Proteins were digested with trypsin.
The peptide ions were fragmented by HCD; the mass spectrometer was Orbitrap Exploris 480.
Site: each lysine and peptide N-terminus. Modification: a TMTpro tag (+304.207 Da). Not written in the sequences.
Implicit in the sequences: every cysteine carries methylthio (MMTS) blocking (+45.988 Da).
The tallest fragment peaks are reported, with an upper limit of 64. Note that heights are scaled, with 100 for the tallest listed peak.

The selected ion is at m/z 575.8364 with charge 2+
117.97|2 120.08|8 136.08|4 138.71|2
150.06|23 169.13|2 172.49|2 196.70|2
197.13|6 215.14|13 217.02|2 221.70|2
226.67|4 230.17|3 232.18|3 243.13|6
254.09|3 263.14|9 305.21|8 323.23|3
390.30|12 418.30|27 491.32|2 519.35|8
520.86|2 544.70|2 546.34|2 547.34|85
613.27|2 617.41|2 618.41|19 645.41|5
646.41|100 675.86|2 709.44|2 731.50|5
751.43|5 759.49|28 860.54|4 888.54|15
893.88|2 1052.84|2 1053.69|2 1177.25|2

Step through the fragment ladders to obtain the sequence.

Taking the precursor at m/z 575.8364 with its charge of 2+, we get a neutral mass of 1149.658 Da.

b series (read from the N-terminus; start 1.007, a proton):
b1 418.30: +417.29 = L/I with the terminal +304.21
b2 547.34: +129.04 = E
b3 646.41: +99.07 = V
b4 759.49: +113.08 = L/I
b5 888.54: +129.05 = E
Last b -> MH+ - H2O (whole peptide): 244.11 = a gap that could be F + P, or L/I + M

These singly charged ions give only part of the sequence: LEVLE[244.11]. L is written for L/I.

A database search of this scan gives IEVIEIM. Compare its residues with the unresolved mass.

IM weighs 244.125, for the gap of 244.11.
Calculated mass 1149.664 Da; observed 1149.658 Da.

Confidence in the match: confident, 98%
Ions assigned: y1 150.06 | int. IE-CO 215.14 | int. IE 243.13 | y2 263.14 | whole tag 305.21 | a1 390.30 | b1 418.30 | a2 519.35 | b2 547.34 | a3 618.41 | b3 646.41 | a4 731.50 | b4 759.49 | a5 860.54 | b5 888.54